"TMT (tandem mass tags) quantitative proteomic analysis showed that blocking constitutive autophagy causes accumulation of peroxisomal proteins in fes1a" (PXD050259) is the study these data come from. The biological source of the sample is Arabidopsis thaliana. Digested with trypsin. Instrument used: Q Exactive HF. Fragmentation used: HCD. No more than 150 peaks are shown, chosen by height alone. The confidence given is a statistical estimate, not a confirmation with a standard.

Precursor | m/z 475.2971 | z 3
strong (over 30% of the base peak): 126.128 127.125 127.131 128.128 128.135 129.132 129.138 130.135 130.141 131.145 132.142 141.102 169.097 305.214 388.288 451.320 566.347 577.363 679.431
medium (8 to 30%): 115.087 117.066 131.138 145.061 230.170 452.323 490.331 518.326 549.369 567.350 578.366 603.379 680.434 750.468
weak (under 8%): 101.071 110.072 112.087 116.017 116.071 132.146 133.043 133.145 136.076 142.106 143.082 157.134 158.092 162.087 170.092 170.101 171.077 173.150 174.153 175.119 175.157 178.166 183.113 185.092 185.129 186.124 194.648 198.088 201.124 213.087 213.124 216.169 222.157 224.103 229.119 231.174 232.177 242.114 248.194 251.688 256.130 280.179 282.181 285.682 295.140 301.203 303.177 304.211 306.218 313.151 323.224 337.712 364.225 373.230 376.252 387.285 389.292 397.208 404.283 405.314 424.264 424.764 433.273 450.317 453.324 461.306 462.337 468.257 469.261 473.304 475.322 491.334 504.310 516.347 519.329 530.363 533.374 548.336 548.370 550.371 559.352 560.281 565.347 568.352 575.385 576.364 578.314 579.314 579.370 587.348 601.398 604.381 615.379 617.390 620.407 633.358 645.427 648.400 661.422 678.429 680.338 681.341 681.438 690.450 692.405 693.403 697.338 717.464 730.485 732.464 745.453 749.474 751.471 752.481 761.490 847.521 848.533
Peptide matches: {"SGK[TMTpro]PALDK[TMTpro]": 0.99}
Backbone bonds with an ion: 6 of 7
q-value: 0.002
Peak labels: 117.066 [a2+], 126.128 [tag reporter], 127.125 [tag reporter], 127.131 [tag reporter], 128.128 [tag reporter], 128.135 [tag reporter], 129.132 [tag reporter], 129.138 [tag reporter], 130.135 [tag reporter], 130.141 [tag reporter], 131.138 [tag reporter], 131.145 [tag reporter], 132.142 [tag reporter], 132.146 [tag reporter], 133.145 [tag reporter], 141.102 [PA-CO internal], 142.106 [PA-CO internal isotope], 145.061 [b2+], 157.134 [AL-CO internal], 169.097 [PA internal], 170.101 [PA internal isotope], 185.129 [AL internal], 201.124 [LD-CO internal], 229.119 [LD internal], 280.179 [b3-H2O++], 282.181 [PAL internal], 305.214 [cleaved tag], 306.218 [cleaved tag isotope], 337.712 [b4++], 364.225 [b5-H2O++], 373.230 [b5++], 397.208 [PALD internal], 424.264 [y5++], 424.764 [y5++ isotope], 451.320 [y1+], 452.323 [y1+ isotope], 453.324 [y1+ 2nd isotope], 462.337 [GK[TMTpro]-CO internal], 490.331 [GK[TMTpro] internal], 491.334 [GK[TMTpro] internal isotope], 530.363 [K[TMTpro]P internal], 548.336 [y2-H2O+], 549.369 [a3+], 550.371 [a3+ isotope], 559.352 [b3-H2O+], 566.347 [y2+], 567.350 [y2+ isotope], 568.352 [y2+ 2nd isotope], 577.363 [b3+], 578.366 [b3+ isotope], 579.370 [b3+ 2nd isotope], 601.398 [K[TMTpro]PA internal], 661.422 [y3-H2O+], 679.431 [y3+], 680.434 [y3+ isotope], 681.438 [y3+ 2nd isotope], 732.464 [y4-H2O+], 745.453 [b5+], 750.468 [y4+], 751.471 [y4+ isotope], 752.481 [y4+ 2nd isotope], 847.521 [y5+]